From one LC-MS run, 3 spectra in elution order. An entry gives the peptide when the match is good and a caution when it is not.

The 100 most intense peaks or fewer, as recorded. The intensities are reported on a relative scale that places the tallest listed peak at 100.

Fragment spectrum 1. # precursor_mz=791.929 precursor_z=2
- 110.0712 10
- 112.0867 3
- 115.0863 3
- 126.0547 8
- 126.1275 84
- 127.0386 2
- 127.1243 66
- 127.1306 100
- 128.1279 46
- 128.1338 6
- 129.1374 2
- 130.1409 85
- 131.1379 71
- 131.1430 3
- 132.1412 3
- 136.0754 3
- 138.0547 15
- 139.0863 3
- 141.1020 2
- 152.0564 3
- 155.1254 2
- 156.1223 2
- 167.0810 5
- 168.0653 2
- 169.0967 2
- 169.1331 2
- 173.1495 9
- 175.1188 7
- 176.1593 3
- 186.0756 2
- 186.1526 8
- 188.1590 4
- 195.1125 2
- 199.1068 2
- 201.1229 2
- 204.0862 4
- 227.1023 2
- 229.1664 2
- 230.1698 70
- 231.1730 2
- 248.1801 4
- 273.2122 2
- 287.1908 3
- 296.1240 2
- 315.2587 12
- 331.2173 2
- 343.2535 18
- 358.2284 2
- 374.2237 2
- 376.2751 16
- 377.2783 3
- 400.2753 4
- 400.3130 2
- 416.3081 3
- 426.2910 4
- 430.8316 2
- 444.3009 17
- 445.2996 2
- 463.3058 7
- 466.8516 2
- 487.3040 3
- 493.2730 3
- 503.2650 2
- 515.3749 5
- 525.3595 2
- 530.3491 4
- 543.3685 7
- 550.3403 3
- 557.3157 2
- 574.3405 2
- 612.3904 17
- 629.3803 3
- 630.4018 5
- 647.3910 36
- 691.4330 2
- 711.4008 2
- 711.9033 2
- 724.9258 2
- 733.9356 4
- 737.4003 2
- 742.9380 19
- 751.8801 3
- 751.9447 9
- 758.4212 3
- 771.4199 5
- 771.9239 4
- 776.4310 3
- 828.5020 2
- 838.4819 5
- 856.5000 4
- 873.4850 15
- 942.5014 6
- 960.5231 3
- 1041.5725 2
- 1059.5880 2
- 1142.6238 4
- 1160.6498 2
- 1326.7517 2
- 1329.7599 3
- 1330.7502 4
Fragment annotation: y1 +K[+229.1629] 376.28, y2 +S 463.31, y3 +S 550.34, y4 +P 647.39, y5 +E 776.43, y6 +P 873.49, b1 +[+229.1629]-L 343.25, b2 +T 444.30, b3 +V 543.37, y2-H2O 445.30, y4-H2O 629.38, y5-H2O 758.42, y7-H3PO4 942.50, y8-H3PO4 1041.57, y9-H3PO4 1142.62, b2-H2O 426.29, b3-H2O 525.36, b4-H3PO4 612.39, b6-H3PO4 838.48, a1 315.26, a2 416.31, a3 515.37, precursor-H3PO4++ 742.94, PE-CO internal 199.11, TV internal 201.12, PE internal 227.10, intact tag 230.17, reporter ion 126.13, reporter ion 127.12, reporter ion 127.13, reporter ion 128.13, reporter ion 128.13, reporter ion 129.14, reporter ion 130.14, reporter ion 131.14, reporter ion 131.14, reporter ion 13C 132.14, intact tag 13C 231.17, y1 13C 377.28
Rank 1: [+229.1629]-LTVS[+79.9663]PEPSSK[+229.1629]
Estimated confidence: 99%
Theoretical neutral mass: 1581.8421 Da | Explained intensity: 78%

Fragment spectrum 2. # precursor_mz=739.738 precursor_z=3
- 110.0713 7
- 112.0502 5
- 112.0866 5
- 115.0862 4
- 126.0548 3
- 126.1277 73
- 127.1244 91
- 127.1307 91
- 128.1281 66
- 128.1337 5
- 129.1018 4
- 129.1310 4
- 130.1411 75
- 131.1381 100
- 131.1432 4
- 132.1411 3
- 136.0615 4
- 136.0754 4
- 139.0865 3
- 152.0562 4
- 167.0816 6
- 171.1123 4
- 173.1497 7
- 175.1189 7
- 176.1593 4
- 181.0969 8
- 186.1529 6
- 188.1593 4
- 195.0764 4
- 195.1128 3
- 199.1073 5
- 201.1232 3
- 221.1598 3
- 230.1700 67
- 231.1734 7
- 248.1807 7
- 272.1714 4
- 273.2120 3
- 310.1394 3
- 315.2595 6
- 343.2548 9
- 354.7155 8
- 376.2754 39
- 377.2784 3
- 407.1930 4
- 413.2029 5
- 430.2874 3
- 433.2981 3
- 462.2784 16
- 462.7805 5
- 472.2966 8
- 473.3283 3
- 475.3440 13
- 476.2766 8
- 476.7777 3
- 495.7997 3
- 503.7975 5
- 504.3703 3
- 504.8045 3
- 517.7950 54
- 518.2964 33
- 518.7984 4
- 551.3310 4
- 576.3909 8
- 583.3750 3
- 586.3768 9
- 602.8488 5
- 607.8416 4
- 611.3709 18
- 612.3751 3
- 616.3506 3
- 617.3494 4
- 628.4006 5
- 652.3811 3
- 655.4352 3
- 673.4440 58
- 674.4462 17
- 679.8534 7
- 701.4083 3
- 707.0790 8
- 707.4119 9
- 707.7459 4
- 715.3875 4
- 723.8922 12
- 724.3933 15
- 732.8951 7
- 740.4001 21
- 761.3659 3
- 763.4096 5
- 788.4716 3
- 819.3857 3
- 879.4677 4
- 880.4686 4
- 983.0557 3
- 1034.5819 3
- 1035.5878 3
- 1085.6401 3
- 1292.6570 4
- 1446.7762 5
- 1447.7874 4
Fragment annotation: y1 +K[+229.1629] 376.28, y2 +V 475.34, y3 +T 576.39, y4 +P 673.44, y5 +D 788.47, y8 +PTV 1085.64, b1 +[+229.1629]-L 343.25, b2 +E 472.30, b3 +R 628.40, b6++ +PPE 476.28, y4-H2O 655.44, b3-NH3 611.37, b4-NH3++ 354.72, b7-H3PO4 1034.58, b7-H3PO4++ 517.80, b11-H3PO4 1446.78, b11-H3PO4++ 723.89, a1 315.26, precursor-H3PO4+++ 707.08, PT-CO internal 171.11, PT-H2O internal 181.10, PP internal 195.11, PT internal 199.11, TV internal 201.12, PTVD internal 413.20, R-NH3 immonium 112.09, intact tag 230.17, reporter ion 126.13, reporter ion 127.12, reporter ion 127.13, reporter ion 128.13, reporter ion 128.13, reporter ion 129.13, reporter ion 130.14, reporter ion 131.14, reporter ion 131.14, reporter ion 13C 132.14, intact tag 13C 231.17, y1 13C 377.28, b6++ 13C 476.78, b7-H3PO4++ 13C 518.30, b7-H3PO4++ 13C2 518.80, b3-NH3 13C 612.38, y4 13C 674.45, precursor-H3PO4+++ 13C 707.41, precursor-H3PO4+++ 13C2 707.75, b11-H3PO4++ 13C 724.39, b7-H3PO4 13C 1035.59, b11-H3PO4 13C 1447.79
Rank 1: [+229.1629]-LERPPET[+79.9663]PTVDPTVK[+229.1629]
Estimated confidence: 99%
Theoretical neutral mass: 2216.1859 Da | Explained intensity: 80%

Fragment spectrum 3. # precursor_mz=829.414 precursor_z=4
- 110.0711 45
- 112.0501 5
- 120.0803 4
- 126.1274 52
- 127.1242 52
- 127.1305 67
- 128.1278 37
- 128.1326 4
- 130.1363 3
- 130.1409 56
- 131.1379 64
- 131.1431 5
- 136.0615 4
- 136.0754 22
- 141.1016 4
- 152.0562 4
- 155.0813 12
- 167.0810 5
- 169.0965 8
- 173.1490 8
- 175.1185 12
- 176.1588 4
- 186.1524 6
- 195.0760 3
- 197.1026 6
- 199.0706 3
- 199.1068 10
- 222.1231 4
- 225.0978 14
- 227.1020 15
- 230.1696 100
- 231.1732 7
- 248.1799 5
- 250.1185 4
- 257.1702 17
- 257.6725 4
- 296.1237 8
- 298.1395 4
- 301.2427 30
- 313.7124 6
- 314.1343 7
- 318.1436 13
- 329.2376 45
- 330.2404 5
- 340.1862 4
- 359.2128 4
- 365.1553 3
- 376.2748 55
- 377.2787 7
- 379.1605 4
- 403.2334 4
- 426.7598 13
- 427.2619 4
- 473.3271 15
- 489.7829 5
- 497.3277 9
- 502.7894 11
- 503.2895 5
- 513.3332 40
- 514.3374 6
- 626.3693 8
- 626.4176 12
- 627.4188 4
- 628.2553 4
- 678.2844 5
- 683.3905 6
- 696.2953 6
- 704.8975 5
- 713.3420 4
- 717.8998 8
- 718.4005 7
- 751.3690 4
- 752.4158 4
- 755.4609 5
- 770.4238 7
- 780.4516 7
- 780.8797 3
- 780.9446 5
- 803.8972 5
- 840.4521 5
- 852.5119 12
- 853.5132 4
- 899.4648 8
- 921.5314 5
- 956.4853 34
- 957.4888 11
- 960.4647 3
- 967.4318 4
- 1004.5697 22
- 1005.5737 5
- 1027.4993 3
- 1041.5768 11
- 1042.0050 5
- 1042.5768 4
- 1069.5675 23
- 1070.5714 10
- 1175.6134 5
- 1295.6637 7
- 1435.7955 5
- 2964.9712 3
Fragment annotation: y1 +K[+229.1629] 376.27, y2 +H 513.33, y2++ 257.17, y3 +L 626.42, y3++ 313.71, y4 +E 755.46, y5 +P 852.51, y5++ 426.76, b1 +[+229.1629]-V 329.24, b3 +PA 497.33, b4 +E 626.37, b5 +G 683.39, b6 +S 770.42, b7 +E 899.46, b8 +G 956.49, b9 +L 1069.57, b11 +PE 1295.66, b14++ +SHS 803.90, y6-H3PO4 921.53, b6-H2O 752.42, b13-H2O++ 751.37, a1 301.24, a9 1041.58, PA-CO internal 141.10, PG internal 155.08, PA internal 169.10, SH-CO internal 197.10, TP internal 199.11, SH internal 225.10, PE internal 227.10, PES-H2O internal 296.12, PAE internal 298.14, PES internal 314.13, PGY internal 318.14, LPE internal 340.19, H immonium 110.07, Y immonium 136.08, intact tag 230.17, reporter ion 126.13, reporter ion 127.12, reporter ion 127.13, reporter ion 128.13, reporter ion 128.13, reporter ion 130.14, reporter ion 130.14, reporter ion 131.14, reporter ion 131.14, intact tag 13C 231.17, y2++ 13C 257.67, b1 13C 330.24, y1 13C 377.28, y5++ 13C 427.26, y2 13C 514.34, y3 13C 627.42, y5 13C 853.51, b8 13C 957.49, a9 13C 1042.58, b9 13C 1070.57
Rank 1: [+229.1629]-VPAEGSEGLPESHSGTPGYLTS[+79.9663]PELHK[+229.1629]
Estimated confidence: 55%
Runners-up: [+229.1629]-VPAEGSEGLPESHSGT[+79.9663]PGYLTSPELHK[+229.1629] - 30%
Too few site-determining ions to place the modification firmly.

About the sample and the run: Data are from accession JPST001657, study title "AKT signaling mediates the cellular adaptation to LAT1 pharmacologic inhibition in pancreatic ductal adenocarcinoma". Sample: Homo sapiens. The digest was prepared with trypsin. The experiment used Q Exactive as its mass spectrometer.